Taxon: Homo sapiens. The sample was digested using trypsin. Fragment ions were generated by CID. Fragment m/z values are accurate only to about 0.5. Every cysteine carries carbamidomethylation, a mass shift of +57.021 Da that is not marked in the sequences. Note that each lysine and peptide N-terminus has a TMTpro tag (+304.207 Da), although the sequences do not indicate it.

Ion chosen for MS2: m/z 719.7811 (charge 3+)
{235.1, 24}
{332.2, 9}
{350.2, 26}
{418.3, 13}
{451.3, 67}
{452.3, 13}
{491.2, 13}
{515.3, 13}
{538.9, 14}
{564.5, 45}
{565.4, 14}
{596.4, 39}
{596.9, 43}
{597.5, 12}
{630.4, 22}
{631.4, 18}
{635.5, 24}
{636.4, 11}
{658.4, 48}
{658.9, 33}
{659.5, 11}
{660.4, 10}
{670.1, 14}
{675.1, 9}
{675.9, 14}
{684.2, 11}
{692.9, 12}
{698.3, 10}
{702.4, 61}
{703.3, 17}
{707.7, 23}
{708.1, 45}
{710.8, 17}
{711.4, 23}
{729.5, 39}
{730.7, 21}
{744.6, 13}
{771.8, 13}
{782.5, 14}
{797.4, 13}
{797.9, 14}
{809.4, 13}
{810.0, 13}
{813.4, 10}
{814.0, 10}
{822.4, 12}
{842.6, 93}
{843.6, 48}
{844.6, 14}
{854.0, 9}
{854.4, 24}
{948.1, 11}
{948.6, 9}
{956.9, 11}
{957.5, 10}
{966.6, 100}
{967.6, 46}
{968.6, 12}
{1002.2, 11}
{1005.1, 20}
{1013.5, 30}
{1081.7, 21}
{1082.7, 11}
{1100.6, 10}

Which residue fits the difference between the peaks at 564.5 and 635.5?
The spacing comes out at 71.0. That corresponds to alanine (A), residue mass 71.0.

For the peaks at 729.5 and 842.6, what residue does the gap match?
Between the peaks lies a gap of 113.1, matching leucine or isoleucine (L/I), for which the residue mass is 113.1.

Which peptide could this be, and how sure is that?
IVLVLPHDPSFAIK
How sure: high, 99%

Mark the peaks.
b1 418.3
y1 451.3
y1 isotope 452.3
b7(2+) 538.9
y2 564.5
y2 isotope 565.4
b8(2+) 596.4
b3 630.4
y3 635.5
y3 isotope 636.4
y9(2+) 658.4
b4 729.5
b4 isotope 730.7
y4 782.5
b12(2+) 797.4
b5 842.6
b5 isotope 843.6
b13(2+) 854.0
y6-H2O 948.6
y6 966.6
y6 isotope 967.6
y7 1081.7
y7 isotope 1082.7

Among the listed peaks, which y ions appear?
y1, y2, y3, y4, y6, y7 and y9.

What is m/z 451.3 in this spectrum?
m/z 451.3 represents y1, namely the last residue (K), charge 1+.

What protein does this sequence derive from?
N-acetyltransferase ESCO2 (ESCO2, Q56NI9), residues 437 to 450.